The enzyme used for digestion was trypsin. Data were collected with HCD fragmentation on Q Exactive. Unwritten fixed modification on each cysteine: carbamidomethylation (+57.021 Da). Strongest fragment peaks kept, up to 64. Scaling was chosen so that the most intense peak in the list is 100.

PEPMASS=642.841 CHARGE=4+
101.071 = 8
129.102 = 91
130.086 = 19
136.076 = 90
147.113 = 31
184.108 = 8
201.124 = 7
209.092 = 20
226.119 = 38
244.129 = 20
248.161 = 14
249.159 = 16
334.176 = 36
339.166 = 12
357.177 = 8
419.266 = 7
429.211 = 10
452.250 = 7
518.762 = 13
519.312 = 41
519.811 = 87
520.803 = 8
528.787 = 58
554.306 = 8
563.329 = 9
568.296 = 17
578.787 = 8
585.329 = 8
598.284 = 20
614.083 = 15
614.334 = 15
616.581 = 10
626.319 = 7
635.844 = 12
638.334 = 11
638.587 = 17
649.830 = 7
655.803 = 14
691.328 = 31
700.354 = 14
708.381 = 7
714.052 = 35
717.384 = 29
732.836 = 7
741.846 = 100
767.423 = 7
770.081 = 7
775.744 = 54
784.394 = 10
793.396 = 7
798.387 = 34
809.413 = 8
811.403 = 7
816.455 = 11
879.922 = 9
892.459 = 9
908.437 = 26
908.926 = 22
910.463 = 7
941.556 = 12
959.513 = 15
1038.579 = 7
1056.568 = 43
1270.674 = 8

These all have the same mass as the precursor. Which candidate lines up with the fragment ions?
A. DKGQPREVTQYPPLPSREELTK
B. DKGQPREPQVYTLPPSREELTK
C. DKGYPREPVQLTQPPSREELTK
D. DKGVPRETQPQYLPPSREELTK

B; DKGQPREPQVYTLPPSREELTK. Matching the b and y ions to the spectrum gives 11 for A, 17 for B, 7 for C and 9 for D.

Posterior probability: 0.99
Assigned peaks: 101.07 immonium Q | 129.10 y1-H2O | 130.09 y1-NH3 | 136.08 immonium Y | 147.11 y1 | 226.12 b2-H2O | 244.13 b2 | 248.16 y2 | 429.21 b4 | 518.76 b9++ | 528.79 y9++ | 554.31 y14+++ | 568.30 b10++ | 585.33 y10++ | 614.08 y21++++ | 614.33 y21++++ 13C | 638.33 prec-H2O++++ | 638.59 prec-NH3++++ | 649.83 b11++ | 700.35 b12++ | 708.38 y12-H2O++ | 714.05 y18+++ | 717.38 y12++ | 775.74 y20+++ | 793.40 b7-H2O | 811.40 b7 | 959.51 y8 | 1056.57 y9